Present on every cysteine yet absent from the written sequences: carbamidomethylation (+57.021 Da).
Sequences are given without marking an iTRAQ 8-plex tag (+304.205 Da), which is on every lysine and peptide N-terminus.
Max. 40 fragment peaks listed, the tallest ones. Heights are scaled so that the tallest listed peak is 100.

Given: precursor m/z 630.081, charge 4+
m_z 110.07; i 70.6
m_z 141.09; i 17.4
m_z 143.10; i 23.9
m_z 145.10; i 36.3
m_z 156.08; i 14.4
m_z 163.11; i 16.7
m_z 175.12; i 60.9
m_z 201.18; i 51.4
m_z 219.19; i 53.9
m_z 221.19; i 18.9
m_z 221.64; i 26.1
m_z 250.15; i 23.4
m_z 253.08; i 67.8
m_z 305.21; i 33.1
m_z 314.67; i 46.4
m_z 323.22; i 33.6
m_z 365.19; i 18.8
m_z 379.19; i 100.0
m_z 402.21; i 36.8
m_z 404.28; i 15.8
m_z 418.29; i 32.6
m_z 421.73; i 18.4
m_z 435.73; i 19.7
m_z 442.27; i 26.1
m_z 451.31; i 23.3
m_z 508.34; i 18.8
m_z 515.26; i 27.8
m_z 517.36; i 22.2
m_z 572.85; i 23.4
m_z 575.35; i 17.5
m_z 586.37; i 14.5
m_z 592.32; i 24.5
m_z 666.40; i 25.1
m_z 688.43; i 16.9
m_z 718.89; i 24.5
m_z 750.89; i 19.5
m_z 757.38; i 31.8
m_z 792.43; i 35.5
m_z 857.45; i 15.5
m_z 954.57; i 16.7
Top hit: HGEEIFGTFTM(ox)KPNER
Reliability: 0.99
Molecular formula: C97[13C]14H173N29[15N]2O33S | Bond coverage: 8 of 15 | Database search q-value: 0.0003 | Protein match: type I protein arginine methyltransferase (C7M84_000925, A0A423TV72) | Location: 298-313
Annotation: {"imm(H)": 110.07, "y_1": 175.12, "b_1 2+": 221.64, "b_2 2+": 250.15, "intact tag": 305.21, "b_3 2+": 314.67, "b_4 2+": 379.19, "b_5 2+": 435.73, "b_1": 442.27, "y_4": 515.26, "y_10-CH4SO 2+": 718.89, "y_10 2+": 750.89, "b_4": 757.38}

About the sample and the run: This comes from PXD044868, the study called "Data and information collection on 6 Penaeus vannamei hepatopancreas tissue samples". The sample comes from Penaeus vannamei. Conditions of this sample: material: hepatopancreas; treatment: white spot syndrome virus infection; time: 12 h post infection. enzyme=trypsin. The data come from Q Exactive HF.